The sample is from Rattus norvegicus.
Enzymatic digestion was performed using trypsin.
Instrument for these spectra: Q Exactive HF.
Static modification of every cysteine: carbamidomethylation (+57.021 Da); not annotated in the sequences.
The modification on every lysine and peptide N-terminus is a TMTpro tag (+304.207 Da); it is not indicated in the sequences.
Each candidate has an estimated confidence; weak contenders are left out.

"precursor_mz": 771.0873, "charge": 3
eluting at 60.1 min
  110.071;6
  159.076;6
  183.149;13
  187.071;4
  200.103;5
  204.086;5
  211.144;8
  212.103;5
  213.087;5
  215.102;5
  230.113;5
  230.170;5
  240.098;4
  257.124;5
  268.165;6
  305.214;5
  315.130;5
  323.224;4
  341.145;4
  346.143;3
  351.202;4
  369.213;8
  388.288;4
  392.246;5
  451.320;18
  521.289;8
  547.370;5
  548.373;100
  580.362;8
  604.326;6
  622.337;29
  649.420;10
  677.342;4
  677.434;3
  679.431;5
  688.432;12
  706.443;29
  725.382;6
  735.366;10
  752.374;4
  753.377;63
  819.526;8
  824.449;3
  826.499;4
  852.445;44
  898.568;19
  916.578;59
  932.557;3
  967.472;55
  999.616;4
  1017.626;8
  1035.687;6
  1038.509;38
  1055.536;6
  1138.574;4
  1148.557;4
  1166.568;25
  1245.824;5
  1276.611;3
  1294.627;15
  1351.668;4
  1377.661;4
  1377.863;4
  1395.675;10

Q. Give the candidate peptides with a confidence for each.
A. SETMVN[+0.9840]AQQTPLGTPK (very strong, 99%)

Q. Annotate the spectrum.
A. 548.373 = y2, 753.377 = b4, 916.578 = y6, 967.472 = b6, 852.445 = b5, 1038.509 = b7, 706.443 = y4, 622.337 = b3, 1166.568 = b8, 898.568 = y6-H2O, 451.320 = y1, 1294.627 = b9, 183.149 = internal-PL-CO, 688.432 = y4-H2O, 735.366 = b4-H2O, 1395.675 = b10, 649.420 = y3, 819.526 = y5, 1017.626 = y7, 521.289 = b2, 369.213 = internal-TPLG, 211.144 = internal-PL, 268.165 = internal-PLG, 725.382 = a4, 159.076 = internal-GT, 604.326 = b3-H2O, 305.214 = cleaved tag, 392.246 = b1, 315.130 = internal-N[+0.9840]AQ, 212.103 = internal-QT-H2O, 215.102 = internal-VN[+0.9840], 200.103 = internal-AQ, 257.124 = internal-QQ, 230.113 = internal-QT, 187.071 = internal-N[+0.9840]A, 999.616 = y7-H2O, 1377.661 = b10-H2O, 1138.574 = a8, 1148.557 = b8-H2O, 1276.611 = b9-H2O, 824.449 = a5, 346.143 = internal-MVN[+0.9840]

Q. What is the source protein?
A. Paralemmin-1 (Palm, Q920Q0), residues 132 to 147.

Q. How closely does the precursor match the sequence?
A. The calculated m/z equals 771.0868; accordingly, the error equals +0.6 ppm.

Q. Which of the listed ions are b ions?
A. b1, b2, b3, b4, b5, b6, b7, b8, b9 and b10.

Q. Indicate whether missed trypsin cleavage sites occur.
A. No.